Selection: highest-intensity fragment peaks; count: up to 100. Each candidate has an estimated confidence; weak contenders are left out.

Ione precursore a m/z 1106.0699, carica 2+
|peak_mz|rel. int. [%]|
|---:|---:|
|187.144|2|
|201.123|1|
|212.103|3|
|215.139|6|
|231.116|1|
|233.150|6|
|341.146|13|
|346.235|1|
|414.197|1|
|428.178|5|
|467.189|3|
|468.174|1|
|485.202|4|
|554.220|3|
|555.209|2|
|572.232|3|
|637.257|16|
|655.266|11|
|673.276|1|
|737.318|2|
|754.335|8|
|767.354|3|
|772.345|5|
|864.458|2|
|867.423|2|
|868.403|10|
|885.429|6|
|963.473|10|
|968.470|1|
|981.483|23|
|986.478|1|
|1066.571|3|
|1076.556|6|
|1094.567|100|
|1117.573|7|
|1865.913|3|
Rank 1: MVAQAEHTLIPNESGSTVITI, probability 90%
Mods: none
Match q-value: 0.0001
From protein: Methionine aminopeptidase (map, A0A060HI78)
Residues: 278-298
Protein's organism: Nitrososphaera viennensis
Order not fixed by the main ion series: M1-V2, A3-H7, P11-V18, T20-I21
Fragment ions:
m/z 233.150: y(2) +TI
m/z 346.235: y(3) +I
m/z 1117.573: y(11)
m/z 231.116: b(2) +MV
m/z 767.354: b(7)
m/z 868.403: b(8) +T
m/z 981.483: b(9) +L
m/z 1094.567: b(10) +I
m/z 1865.913: b(18)
m/z 215.139: y(2)-H2O
m/z 963.473: b(9)-H2O
m/z 1076.556: b(10)-H2O
m/z 1066.571: a(10)
m/z 201.123: internal TV
m/z 212.103: internal PN
m/z 341.146: internal PNE
m/z 428.178: internal PNES
m/z 485.202: internal PNESG
m/z 572.232: internal PNESGS

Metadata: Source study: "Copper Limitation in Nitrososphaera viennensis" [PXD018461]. Sample species: Nitrososphaera viennensis EN76. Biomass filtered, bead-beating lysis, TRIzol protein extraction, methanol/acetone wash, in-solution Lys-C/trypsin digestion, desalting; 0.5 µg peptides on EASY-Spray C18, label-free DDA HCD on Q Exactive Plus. Proteins were subjected to digestion with trypsin. Run on Q Exactive Plus. Fragment peaks have been charge-reduced to 1+ wherever their charge could be determined.